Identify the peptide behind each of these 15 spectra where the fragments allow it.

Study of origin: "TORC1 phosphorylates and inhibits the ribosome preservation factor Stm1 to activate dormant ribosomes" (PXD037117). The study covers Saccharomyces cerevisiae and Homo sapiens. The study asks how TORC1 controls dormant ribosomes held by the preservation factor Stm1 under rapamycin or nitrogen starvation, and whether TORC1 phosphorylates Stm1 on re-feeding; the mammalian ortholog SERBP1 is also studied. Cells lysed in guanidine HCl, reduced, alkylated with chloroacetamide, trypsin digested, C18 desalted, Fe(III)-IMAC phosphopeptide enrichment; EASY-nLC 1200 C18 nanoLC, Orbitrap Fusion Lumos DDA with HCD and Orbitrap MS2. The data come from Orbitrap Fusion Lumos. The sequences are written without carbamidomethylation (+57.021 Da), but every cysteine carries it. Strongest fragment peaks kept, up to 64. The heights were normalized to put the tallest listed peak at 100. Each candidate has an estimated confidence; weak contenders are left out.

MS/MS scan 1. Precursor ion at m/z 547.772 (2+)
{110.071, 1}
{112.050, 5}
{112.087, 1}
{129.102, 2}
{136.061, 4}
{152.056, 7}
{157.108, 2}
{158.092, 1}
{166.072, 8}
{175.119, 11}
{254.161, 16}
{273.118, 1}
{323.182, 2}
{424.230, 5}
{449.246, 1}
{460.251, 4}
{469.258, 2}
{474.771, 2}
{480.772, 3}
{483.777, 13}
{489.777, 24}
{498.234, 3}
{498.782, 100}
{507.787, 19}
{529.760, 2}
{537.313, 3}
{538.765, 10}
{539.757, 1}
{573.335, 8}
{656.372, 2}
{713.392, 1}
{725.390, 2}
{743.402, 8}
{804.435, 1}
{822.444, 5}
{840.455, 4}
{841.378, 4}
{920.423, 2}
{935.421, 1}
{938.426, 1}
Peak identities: 175.119: y1+ +R, 460.251: y4+ +GLD, 573.335: y5+ +I, 841.378: y7+ +ST[+79.9663], 938.426: y8+ +P, 254.161: b2+ +RP, 920.423: b8+, 157.108: y1-H2O+, 158.092: y1-NH3+, 273.118: y2-NH3+, 656.372: y6-H3PO4+, 743.402: y7-H3PO4+, 840.455: y8-H3PO4+, 323.182: b3-H2O+, 424.230: b4-H3PO4+, 537.313: b5-H3PO4+, 822.444: b8-H3PO4+, 498.782: p-H3PO4++, 538.765: p-H2O++, 112.087: immonium R-NH3
Plausible peptides:
1. RPST[+79.9663]IGLDR [0.50]
2. RPS[+79.9663]TIGLDR [0.45]
Same sequence; the site is what is uncertain.

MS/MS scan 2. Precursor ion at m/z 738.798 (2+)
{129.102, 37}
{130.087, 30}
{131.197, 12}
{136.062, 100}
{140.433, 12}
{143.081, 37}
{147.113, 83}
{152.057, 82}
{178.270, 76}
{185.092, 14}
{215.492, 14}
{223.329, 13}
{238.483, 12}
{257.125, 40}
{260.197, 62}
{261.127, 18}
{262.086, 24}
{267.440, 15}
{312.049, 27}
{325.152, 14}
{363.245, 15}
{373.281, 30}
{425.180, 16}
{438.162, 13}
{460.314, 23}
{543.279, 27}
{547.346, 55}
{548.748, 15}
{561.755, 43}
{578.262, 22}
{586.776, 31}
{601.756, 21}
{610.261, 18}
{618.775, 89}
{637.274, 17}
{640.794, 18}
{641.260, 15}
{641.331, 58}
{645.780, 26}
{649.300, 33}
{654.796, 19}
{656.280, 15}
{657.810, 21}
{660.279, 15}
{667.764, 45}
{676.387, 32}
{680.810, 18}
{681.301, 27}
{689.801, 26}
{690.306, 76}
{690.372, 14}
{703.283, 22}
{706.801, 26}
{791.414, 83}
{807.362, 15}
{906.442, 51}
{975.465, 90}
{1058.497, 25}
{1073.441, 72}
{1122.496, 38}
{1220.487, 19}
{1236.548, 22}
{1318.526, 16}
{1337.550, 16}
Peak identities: 147.113: y1+ +K, 260.197: y2+ +I, 373.281: y3+ +L, 460.314: y4+ +S, 547.346: y5+ +S, 676.387: y6+ +E, 791.414: y7+ +D, 906.442: y8+ +D, 1073.441: y9+ +S[+79.9663], 667.764: y11++ +NM[+15.9949], 703.283: y12++ +A, 143.081: b2+ +AA, 257.125: b3+ +N, 129.102: y1-H2O+, 130.087: y1-NH3+, 975.465: y9-H3PO4+, 1122.496: y10-H3PO4+, 561.755: y10-H3PO4++, 1236.548: y11-H3PO4+, 618.775: y11-H3PO4++, 706.801: p-CH4SO++, 262.086: int NM[+15.9949]
Plausible peptides:
1. AANM[+15.9949]S[+79.9663]DDESSLIK [0.99]

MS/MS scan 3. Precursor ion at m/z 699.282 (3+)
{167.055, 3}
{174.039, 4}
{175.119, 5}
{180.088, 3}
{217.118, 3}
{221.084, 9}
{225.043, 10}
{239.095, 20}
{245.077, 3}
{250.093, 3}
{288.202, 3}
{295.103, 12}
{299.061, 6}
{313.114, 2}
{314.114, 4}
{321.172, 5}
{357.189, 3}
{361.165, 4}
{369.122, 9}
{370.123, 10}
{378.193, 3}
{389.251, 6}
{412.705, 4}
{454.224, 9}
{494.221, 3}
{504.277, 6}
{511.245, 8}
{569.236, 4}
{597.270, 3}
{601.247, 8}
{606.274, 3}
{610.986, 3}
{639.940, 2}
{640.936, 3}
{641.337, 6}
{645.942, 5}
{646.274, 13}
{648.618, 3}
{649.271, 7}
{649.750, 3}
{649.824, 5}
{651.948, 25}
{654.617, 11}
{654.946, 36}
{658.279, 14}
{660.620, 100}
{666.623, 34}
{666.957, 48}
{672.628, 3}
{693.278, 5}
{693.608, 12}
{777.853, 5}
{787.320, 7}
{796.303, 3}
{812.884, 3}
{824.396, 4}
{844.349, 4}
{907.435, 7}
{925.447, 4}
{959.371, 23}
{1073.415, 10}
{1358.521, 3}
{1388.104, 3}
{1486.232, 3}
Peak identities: 175.119: y1+ +R, 288.202: y2+ +L, 389.251: y3+ +T, 504.277: y4+ +D, 641.337: y5+ +H, 321.172: y5++, 378.193: y6++ +N, 569.236: y9++ +NTS[+79.9663], 357.189: b3+ +RAE, 658.279: b6+ +GED, 787.320: b7+ +E, 844.349: b8+ +G, 959.371: b9+ +D, 1073.415: b10+ +N, 824.396: y7-H3PO4+, 412.705: y7-H3PO4++, 925.447: y8-H3PO4+, 606.274: y11-H3PO4++, 666.623: p-H3PO4+++, 693.278: p-H2O+++, 693.608: p-NH3+++, 666.957: p-H3PO4+++ isotope
Plausible peptides:
1. RAEGEDEGDNTS[+79.9663]NHDTLR [0.98]

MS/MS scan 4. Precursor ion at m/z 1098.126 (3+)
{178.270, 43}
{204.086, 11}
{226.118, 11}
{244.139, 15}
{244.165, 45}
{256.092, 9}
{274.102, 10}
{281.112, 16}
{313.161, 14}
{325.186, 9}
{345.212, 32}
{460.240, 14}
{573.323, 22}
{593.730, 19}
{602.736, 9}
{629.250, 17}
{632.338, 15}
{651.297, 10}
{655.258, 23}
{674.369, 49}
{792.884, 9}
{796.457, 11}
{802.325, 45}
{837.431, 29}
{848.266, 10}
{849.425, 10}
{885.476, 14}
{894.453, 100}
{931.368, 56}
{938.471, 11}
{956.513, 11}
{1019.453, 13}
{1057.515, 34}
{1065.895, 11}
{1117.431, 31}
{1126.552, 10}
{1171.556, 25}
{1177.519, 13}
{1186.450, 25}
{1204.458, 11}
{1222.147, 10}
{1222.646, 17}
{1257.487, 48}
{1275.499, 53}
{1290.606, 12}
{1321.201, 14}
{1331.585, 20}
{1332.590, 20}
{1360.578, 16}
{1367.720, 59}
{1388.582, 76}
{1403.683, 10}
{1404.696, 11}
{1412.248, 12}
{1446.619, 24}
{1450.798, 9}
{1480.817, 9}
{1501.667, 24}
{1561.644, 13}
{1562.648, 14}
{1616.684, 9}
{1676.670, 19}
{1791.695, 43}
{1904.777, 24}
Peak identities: 244.165: y2+ +PK, 345.212: y3+ +T, 460.240: y4+ +D, 573.323: y5+ +L, 674.369: y6+ +T, 837.431: y7+ +Y, 894.453: y8+ +G, 1057.515: y9+ +Y, 1171.556: y10+ +N, 1331.585: y11+ +C, 1446.619: y12+ +D, 1561.644: y13+ +D, 1676.670: y14+ +D, 1791.695: y15+ +D, 1904.777: y16+ +L, 244.139: b2+ +RS, 655.258: b5+ +S[+79.9663]PF, 802.325: b6+ +F, 931.368: b7+ +E, 1117.431: b9+ +GE, 1204.458: b10+ +S, 602.736: b10++, 1275.499: b11+ +A, 1388.582: b12+ +I, 1501.667: b13+ +L, 1616.684: b14+ +D, 313.161: b3-H3PO4+, 1019.453: b9-H3PO4+, 1186.450: b10-H2O+, 593.730: b10-H2O++, 1177.519: b11-H3PO4+, 1257.487: b11-H2O+, 629.250: b11-H2O++, 1290.606: b12-H3PO4+, 1403.683: b13-H3PO4+, 1360.578: a12+, 256.092: int GES-H2O, 274.102: int GES, 1332.590: y11+ isotope, 1404.696: b13-H3PO4+ isotope, 1562.648: y13+ isotope
Plausible peptides:
1. RSS[+79.9663]PFFEGESAILDDDDCNYGYTLDTPK [0.90]
2. RS[+79.9663]SPFFEGESAILDDDDCNYGYTLDTPK [0.05]
Same sequence; the site is what is uncertain.

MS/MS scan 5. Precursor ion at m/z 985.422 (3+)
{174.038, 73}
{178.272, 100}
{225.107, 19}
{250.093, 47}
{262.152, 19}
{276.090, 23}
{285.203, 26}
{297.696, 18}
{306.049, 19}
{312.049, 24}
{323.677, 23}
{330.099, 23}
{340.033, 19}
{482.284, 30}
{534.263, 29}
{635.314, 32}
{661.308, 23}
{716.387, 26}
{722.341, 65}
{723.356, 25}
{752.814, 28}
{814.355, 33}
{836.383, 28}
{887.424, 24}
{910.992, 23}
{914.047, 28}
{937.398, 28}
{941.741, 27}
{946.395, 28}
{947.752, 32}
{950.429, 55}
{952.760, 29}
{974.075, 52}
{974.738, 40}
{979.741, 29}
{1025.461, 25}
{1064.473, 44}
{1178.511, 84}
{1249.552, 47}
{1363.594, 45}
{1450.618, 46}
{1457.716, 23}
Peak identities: 262.152: y2+ +SR, 534.263: y5+ +SNA, 635.314: y6+ +T, 722.341: y7+ +S, 836.383: y8+ +N, 950.429: y9+ +N, 1064.473: y10+ +N, 1178.511: y11+ +N, 1249.552: y12+ +A, 1363.594: y13+ +N, 1450.618: y14+ +S, 285.203: b2+ +RK, 814.355: b6+, 752.814: b13++, 482.284: b4-H3PO4+, 716.387: b6-H3PO4+, 1025.461: b9-H2O+, 952.760: p-H3PO4+++, 979.741: p-NH3+++, 723.356: y7+ isotope
Plausible peptides:
1. RKS[+79.9663]QAYGATMSNESNANNNNSTSNASR [0.95]

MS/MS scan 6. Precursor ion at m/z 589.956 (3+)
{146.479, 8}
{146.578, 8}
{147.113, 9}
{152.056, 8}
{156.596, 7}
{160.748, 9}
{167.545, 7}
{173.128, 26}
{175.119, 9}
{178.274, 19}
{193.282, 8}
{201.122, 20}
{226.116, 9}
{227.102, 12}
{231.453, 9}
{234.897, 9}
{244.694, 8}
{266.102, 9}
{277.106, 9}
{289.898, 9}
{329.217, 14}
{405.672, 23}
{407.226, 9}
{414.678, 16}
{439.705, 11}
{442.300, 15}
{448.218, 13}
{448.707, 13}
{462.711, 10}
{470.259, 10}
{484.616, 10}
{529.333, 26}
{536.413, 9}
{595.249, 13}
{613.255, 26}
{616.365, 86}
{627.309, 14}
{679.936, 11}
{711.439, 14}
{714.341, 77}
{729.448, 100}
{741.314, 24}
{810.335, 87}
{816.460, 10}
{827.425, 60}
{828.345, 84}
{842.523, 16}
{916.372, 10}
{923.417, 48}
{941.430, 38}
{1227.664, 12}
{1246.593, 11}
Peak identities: 147.113: y1+ +K, 627.309: y5+, 714.341: y6+ +S, 827.425: y7+ +L, 613.255: b6+, 741.314: b7+ +Q, 828.345: b8+ +S, 414.678: b8++, 941.430: b9+ +I, 329.217: y3-H3PO4+, 442.300: y4-H3PO4+, 529.333: y5-H3PO4+, 616.365: y6-H3PO4+, 729.448: y7-H3PO4+, 595.249: b6-H2O+, 810.335: b8-H2O+, 405.672: b8-H2O++, 923.417: b9-H2O+, 173.128: int SI-CO, 201.122: int SI
Plausible peptides:
1. ASTHSEQSILSSIS[+79.9663]LK [0.98]

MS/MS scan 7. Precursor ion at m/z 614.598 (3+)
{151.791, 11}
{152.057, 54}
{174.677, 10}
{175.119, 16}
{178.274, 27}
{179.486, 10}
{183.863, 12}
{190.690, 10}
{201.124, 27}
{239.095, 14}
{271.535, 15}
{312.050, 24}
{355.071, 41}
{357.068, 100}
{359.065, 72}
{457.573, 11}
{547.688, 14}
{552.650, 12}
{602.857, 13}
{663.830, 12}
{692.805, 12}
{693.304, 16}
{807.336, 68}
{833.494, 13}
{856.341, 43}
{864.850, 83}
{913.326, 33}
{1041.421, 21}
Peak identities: nothing assigned
Plausible peptides: unidentified

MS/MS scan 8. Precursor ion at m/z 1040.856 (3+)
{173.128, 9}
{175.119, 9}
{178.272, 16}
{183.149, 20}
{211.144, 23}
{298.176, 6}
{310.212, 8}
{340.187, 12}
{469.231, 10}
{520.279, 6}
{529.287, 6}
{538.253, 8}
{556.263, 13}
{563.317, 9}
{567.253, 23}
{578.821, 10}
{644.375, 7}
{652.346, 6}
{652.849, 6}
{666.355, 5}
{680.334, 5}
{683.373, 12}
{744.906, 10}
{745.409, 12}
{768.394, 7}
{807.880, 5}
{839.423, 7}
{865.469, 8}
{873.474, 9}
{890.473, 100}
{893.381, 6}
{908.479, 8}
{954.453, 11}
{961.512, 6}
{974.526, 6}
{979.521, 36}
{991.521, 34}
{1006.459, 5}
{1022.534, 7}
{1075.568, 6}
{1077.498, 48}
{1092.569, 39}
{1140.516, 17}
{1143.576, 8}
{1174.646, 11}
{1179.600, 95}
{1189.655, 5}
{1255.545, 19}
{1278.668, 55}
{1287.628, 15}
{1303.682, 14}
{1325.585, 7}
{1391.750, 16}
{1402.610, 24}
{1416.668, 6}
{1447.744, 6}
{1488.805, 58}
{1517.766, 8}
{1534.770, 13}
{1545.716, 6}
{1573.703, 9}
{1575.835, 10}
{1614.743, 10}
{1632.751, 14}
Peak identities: 175.119: y1+ +R, 567.253: y4+ +YND, 680.334: y5+ +I, 890.473: y7+ +PL, 991.521: y8+ +T, 1092.569: y9+ +T, 1179.600: y10+ +S, 1278.668: y11+ +V, 1391.750: y12+ +I, 1488.805: y13+ +P, 744.906: y13++, 1575.835: y14+ +S, 1022.534: y18++, 893.381: b9+, 1006.459: b10+ +L, 1077.498: b11+ +A, 1287.628: b13+ +PI, 1416.668: b14+ +E, 1545.716: b15+ +E, 1632.751: b16+ +S, 666.355: b8-H3PO4+, 908.479: b10-H3PO4+, 979.521: b11-H3PO4+, 1189.655: b13-H3PO4+, 1447.744: b15-H3PO4+, 1534.770: b16-H3PO4+, 1614.743: b16-H2O+, 807.880: b16-H2O++, 183.149: int PI-CO, 211.144: int PI, 298.176: int SPI, 310.212: int PIV, 340.187: int PIE, 469.231: int PIEE, 556.263: int PIEES, 745.409: y13++ isotope
Plausible peptides:
1. GGLS[+79.9663]PGKSELAPIEESPIVSTTPLIYNDR [0.90]
2. GGLSPGKS[+79.9663]ELAPIEESPIVSTTPLIYNDR [0.05]
Same sequence; the site is what is uncertain.

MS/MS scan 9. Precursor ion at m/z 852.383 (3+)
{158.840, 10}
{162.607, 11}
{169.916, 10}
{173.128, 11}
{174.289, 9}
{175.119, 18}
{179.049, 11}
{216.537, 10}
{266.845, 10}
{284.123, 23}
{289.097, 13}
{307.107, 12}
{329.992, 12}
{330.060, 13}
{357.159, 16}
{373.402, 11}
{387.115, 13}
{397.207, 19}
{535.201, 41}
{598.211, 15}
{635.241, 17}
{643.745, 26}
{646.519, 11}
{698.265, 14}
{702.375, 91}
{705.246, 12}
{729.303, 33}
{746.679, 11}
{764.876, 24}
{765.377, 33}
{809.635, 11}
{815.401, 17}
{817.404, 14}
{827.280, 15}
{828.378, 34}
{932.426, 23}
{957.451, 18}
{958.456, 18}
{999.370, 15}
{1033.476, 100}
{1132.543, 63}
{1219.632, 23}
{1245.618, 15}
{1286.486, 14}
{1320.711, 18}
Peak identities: nothing assigned
Plausible peptides: unidentified

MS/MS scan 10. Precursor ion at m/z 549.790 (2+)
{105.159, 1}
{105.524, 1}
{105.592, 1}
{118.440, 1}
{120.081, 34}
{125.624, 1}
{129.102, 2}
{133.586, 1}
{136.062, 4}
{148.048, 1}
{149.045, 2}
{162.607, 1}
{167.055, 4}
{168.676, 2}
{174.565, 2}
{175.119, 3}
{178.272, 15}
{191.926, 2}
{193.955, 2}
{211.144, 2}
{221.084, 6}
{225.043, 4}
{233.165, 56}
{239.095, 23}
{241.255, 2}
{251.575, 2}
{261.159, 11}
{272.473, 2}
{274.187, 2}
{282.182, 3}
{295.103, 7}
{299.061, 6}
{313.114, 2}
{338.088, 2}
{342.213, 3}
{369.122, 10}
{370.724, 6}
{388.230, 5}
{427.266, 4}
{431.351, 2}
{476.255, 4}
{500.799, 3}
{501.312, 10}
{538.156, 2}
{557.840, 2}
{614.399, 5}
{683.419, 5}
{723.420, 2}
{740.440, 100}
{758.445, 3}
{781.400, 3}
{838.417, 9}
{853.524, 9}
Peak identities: 175.119: y1+ +R, 274.187: y2+ +V, 388.230: y3+ +N, 501.312: y4+ +L, 614.399: y5+ +L, 781.400: y6+ +S[+79.9663], 838.417: y7+ +G, 476.255: y8++ +L, 261.159: b2+ +FL, 683.419: y6-H3PO4+, 342.213: y6-H3PO4++, 740.440: y7-H3PO4+, 370.724: y7-H3PO4++, 853.524: y8-H3PO4+, 427.266: y8-H3PO4++, 233.165: a2+, 500.799: p-H3PO4++, 120.081: immonium F
Plausible peptides:
1. FLGS[+79.9663]LLNVR [0.99]

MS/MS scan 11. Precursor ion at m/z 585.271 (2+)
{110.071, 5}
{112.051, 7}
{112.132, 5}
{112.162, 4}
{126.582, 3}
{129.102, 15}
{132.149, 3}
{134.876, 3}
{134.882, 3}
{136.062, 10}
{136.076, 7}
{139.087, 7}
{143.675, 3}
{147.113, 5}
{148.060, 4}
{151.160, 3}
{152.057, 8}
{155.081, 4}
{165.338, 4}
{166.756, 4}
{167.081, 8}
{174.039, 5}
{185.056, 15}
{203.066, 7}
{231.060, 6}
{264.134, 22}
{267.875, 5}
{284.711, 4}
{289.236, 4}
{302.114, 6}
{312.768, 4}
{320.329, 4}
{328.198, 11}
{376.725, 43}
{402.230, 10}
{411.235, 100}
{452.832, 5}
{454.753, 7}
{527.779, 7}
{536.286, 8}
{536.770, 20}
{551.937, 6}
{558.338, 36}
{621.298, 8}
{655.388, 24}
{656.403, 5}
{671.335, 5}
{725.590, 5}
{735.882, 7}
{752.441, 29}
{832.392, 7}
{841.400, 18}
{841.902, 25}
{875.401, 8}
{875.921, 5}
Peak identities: nothing assigned
Plausible peptides: unassigned

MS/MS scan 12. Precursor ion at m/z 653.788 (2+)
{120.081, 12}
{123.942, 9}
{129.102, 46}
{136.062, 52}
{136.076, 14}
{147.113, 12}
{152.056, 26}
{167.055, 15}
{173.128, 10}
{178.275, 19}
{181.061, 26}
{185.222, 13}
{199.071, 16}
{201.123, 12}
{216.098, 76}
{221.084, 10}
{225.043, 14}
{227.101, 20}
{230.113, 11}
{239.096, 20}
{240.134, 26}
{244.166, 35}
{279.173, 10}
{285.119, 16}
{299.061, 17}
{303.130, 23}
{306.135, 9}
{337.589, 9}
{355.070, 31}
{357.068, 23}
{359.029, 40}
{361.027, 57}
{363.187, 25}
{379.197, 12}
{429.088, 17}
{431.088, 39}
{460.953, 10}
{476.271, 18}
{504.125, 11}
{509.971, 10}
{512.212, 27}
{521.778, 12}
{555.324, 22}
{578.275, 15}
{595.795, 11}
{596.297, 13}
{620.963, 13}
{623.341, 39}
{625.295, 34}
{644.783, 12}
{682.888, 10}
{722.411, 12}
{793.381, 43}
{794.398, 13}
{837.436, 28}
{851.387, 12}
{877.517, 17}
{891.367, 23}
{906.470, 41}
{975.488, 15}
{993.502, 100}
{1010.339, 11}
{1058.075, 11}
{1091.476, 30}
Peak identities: 147.113: y1+ +K, 244.166: y2+ +P, 512.212: y4+ +ST[+79.9663], 625.295: y5+ +L, 891.367: y7+ +S[+79.9663]V, 1091.476: y9+ +SL, 216.098: b2+ +SQ, 303.130: b3+ +S, 129.102: y1-H2O+, 793.381: y7-H3PO4+, 906.470: y8-H3PO4+, 993.502: y9-H3PO4+, 199.071: b2-NH3+, 285.119: b3-H2O+, 644.783: p-H2O++
Plausible peptides:
1. SQSLS[+79.9663]VLST[+79.9663]PK [0.75]
2. SQSLS[+79.9663]VLS[+79.9663]TPK [0.20]
Same sequence; the site is what is uncertain.

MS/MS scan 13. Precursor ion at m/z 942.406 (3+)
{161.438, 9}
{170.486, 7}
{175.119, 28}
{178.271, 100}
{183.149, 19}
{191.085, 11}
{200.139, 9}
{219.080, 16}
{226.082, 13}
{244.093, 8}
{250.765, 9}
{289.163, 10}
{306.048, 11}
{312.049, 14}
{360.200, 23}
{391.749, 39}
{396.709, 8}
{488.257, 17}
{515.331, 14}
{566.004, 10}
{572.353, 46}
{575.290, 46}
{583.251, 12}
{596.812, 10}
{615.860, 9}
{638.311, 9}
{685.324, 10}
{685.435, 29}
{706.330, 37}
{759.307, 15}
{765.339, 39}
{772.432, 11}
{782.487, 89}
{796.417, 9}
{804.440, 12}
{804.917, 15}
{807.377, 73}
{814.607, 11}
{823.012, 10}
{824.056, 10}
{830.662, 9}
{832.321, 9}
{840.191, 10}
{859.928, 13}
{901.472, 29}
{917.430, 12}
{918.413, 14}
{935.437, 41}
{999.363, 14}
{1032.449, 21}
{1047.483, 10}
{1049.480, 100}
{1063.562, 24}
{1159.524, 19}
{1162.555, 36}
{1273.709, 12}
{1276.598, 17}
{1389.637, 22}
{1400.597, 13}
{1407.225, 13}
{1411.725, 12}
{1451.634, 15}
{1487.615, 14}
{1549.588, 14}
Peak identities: 175.119: y1+ +R, 289.163: y2+ +N, 360.200: y3+ +A, 488.257: y4+ +Q, 575.290: y5+ +S, 706.330: y6+ +M, 807.377: y7+ +T, 935.437: y8+ +Q, 1049.480: y9+ +N, 1162.555: y10+ +L, 1276.598: y11+ +N, 219.080: b2+ +MS, 765.339: b7+, 832.321: b14++, 917.430: y8-H2O+, 918.413: y8-NH3+, 1032.449: y9-NH3+, 1159.524: b11-H3PO4+, 1451.634: b13-H3PO4+, 191.085: a2+, 226.082: int EN-H2O, 244.093: int EN
Plausible peptides:
1. MSADFGRPS[+79.9663]LDYENLNQTMSQANR [0.95]

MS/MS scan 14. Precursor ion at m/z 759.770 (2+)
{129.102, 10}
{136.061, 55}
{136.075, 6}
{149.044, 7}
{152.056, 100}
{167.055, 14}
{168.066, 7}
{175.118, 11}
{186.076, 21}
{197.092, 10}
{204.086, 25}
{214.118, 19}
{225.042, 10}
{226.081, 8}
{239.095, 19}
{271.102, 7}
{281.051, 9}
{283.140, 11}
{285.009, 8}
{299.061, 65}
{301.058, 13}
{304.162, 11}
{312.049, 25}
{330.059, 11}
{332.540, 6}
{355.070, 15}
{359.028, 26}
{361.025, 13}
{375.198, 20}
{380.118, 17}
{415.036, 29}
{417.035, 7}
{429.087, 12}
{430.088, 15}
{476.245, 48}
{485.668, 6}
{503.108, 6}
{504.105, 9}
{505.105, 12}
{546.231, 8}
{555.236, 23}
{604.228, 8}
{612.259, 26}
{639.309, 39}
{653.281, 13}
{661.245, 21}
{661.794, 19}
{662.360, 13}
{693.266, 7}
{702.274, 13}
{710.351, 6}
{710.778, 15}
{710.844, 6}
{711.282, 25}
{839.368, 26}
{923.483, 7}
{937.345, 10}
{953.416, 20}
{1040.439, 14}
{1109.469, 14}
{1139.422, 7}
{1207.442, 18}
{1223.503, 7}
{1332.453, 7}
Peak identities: 175.118: y1+ +R, 304.162: y2+ +E, 375.198: y3+ +A, 476.245: y4+ +T, 639.309: y5+ +Y, 937.345: y7+ +S[+79.9663]M, 214.118: b2+ +VN, 839.368: y7-H3PO4+, 953.416: y8-H3PO4+, 1040.439: y9-H3PO4+, 1207.442: y10-H3PO4+, 604.228: y10-H3PO4++, 661.245: y11-H3PO4++, 197.092: b2-NH3+, 283.140: b3-H3PO4+, 710.778: p-H3PO4++, 136.075: immonium Y, 711.282: p-H3PO4++ isotope
Plausible peptides:
1. VNS[+79.9663]SNS[+79.9663]MYTAER [0.95]

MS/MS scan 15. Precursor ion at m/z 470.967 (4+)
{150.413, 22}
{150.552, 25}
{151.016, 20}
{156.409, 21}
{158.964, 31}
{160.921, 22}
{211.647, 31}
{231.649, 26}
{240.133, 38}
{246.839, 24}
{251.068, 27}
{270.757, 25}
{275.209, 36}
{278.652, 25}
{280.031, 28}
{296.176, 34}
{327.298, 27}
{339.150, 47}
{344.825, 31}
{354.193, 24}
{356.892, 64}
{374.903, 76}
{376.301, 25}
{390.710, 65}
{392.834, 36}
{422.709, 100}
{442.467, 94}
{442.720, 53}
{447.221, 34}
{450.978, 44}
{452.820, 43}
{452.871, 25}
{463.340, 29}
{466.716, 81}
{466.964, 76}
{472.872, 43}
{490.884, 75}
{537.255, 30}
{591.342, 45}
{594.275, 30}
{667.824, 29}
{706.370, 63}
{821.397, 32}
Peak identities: nothing assigned
Plausible peptides: unassigned